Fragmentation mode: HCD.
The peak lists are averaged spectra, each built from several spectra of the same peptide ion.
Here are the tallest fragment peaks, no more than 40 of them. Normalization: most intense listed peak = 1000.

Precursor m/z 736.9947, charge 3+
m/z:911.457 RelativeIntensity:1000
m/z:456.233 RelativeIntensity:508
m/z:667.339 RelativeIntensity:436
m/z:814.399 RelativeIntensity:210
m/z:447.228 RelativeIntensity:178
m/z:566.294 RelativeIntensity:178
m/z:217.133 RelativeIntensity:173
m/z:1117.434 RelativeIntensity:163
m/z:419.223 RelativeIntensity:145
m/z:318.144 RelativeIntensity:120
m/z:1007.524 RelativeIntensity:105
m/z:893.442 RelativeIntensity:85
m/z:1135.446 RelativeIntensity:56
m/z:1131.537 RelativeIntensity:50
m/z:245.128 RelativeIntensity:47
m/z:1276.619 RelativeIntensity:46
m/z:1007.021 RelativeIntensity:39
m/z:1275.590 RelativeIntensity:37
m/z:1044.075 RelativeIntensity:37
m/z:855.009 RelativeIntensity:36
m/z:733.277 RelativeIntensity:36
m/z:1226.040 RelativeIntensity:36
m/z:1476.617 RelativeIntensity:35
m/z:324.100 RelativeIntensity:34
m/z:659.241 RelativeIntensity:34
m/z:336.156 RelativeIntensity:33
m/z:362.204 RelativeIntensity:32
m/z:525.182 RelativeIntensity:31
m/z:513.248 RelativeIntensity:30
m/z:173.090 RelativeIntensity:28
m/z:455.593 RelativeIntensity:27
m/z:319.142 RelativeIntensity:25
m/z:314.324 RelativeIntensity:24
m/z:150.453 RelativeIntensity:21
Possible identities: {"ATYYC[Carbamidomethyl]FQGSGYPFTFGGGTK": "99%"}
Formula: C103H137N23O30S | Calculated monoisotopic mass: 2207.9622 Da
Ion assignments: 173.090: b2, 217.133: int PF-CO, 245.128: int PF, 318.144: b3-H2O, 319.142: int FGGG, 324.100: int YC[Carbamidomethyl], 336.156: b3, 362.204: y4, 419.223: y5, 447.228: y9-H2O^2, 456.233: y9^2, 566.294: y6, 659.241: b5, 667.339: y7, 814.399: y8, 893.442: y9-H2O, 911.457: y9, 1117.434: b10-H2O, 1131.537: y11, 1135.446: b10, 1275.590: y13